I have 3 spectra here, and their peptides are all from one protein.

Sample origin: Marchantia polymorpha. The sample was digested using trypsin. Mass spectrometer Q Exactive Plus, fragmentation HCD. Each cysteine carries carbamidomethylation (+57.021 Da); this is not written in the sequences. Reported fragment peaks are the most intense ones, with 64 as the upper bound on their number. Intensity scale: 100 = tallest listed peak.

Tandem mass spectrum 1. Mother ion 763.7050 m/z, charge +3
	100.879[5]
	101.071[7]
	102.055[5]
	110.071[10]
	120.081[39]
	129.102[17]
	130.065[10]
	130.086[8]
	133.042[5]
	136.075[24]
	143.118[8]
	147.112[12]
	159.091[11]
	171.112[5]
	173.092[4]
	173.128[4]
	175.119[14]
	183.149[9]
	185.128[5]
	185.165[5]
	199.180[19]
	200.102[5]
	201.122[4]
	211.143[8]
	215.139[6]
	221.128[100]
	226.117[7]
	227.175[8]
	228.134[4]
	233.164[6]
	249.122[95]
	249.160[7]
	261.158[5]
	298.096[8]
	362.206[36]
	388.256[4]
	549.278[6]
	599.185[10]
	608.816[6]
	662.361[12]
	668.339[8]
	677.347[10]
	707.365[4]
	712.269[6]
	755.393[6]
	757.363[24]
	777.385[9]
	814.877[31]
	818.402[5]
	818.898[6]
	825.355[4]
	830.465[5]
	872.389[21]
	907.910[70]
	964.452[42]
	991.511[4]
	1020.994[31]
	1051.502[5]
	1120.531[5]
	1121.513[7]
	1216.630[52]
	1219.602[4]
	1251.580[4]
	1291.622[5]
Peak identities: {"y1": 175.119, "y4": 549.278, "y5": 662.361, "y6": 777.385, "y8": 991.511, "y10": 1216.630, "y10++": 608.816, "y11++": 677.347, "y12++": 757.363, "y13++": 814.877, "y14++": 872.389, "y15++": 907.910, "y16++": 964.452, "y17++": 1020.994, "b2": 249.122, "b3": 362.206, "y11-H2O++": 668.339, "a2": 221.128, "IA internal": 185.128, "LI-CO internal": 199.180, "TI internal": 215.139, "PQ internal": 226.117, "LI internal": 227.175, "FL-CO internal": 233.164, "FL internal": 261.158, "CH internal": 298.096, "Imm-Q": 101.071, "Imm-H": 110.071, "Imm-F": 120.081, "Imm-C(cam)": 133.042}
Rank 1: TFLIADN(deam)CHPQTIDICITR (confidence 99%)

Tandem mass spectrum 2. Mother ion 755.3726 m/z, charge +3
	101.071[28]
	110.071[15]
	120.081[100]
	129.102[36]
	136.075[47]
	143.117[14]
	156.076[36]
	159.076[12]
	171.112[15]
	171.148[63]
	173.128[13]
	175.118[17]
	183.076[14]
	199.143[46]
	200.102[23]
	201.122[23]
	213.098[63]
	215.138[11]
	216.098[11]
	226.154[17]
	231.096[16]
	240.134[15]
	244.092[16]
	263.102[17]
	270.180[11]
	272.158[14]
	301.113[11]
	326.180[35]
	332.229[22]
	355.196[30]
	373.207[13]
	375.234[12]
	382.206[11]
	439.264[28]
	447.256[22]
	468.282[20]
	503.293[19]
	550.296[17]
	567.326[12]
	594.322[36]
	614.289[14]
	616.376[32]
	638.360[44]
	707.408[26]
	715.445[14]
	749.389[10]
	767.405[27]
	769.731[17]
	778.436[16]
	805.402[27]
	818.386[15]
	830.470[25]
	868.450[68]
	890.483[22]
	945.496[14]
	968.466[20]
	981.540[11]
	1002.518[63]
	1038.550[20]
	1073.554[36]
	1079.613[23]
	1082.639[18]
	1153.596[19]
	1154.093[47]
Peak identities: {"y1": 156.076, "y2": 213.098, "y3": 326.180, "y4": 439.264, "y5": 567.326, "y6": 638.360, "y7": 767.405, "y8": 868.450, "y9": 981.540, "y10": 1038.550, "y5-NH3": 550.296, "y7-H2O": 749.389, "b2-H2O": 240.134, "b5-H2O": 614.289, "b7-H2O": 818.386, "GLT internal": 272.158, "DQG internal": 301.113, "Imm-Q": 101.071, "Imm-H": 110.071, "Imm-F": 120.081}
Rank 1: EKM(ox)NLGFFDQGLTEAQLLGH (confidence 99%)

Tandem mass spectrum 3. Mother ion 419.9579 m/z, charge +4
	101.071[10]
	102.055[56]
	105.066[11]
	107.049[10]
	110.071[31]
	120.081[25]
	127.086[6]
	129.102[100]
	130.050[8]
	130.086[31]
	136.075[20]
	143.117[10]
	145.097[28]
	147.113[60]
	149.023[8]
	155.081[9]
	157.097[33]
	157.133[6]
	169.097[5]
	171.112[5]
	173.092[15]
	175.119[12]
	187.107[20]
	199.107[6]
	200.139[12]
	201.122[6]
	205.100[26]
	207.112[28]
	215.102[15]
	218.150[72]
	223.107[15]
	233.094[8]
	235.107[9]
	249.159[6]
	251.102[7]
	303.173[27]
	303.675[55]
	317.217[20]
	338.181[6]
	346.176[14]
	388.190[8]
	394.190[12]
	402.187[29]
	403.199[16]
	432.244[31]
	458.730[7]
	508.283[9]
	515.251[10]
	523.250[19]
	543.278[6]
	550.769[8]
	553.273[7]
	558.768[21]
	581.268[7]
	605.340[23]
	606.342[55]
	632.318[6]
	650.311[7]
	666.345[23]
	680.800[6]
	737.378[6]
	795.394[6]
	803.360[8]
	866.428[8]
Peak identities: {"y1": 147.113, "y2": 218.150, "y3": 317.217, "y4": 432.244, "y6": 632.318, "y14++": 795.394, "b2": 235.107, "b6": 650.311, "b7": 803.360, "b7++": 402.187, "b8++": 458.730, "b9++": 523.250, "b10++": 558.768, "b12++": 680.800, "y1-H2O": 129.102, "y1-NH3": 130.086, "y2-H2O": 200.139, "y2-NH3": 201.122, "y5-H2O": 543.278, "b3-NH3": 346.176, "a2": 207.112, "AH(ox)I internal": 338.181, "Imm-E": 102.055, "Imm-H": 110.071, "Imm-F": 120.081}
Rank 1: SFKDTAH(ox)IEAEDVAK (confidence 85%)

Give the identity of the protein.
Glycine cleavage system P protein (AXG93_1062s1130, A0A176W5Y8).

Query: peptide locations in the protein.
EKMNLGFFDQGLTEAQLLGH (122-141), TFLIADNCHPQTIDICITR (242-260), SFKDTAHIEAEDVAK (898-912).

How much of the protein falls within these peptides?
The sequence coverage is 54 of 1043 residues, equal to 5%.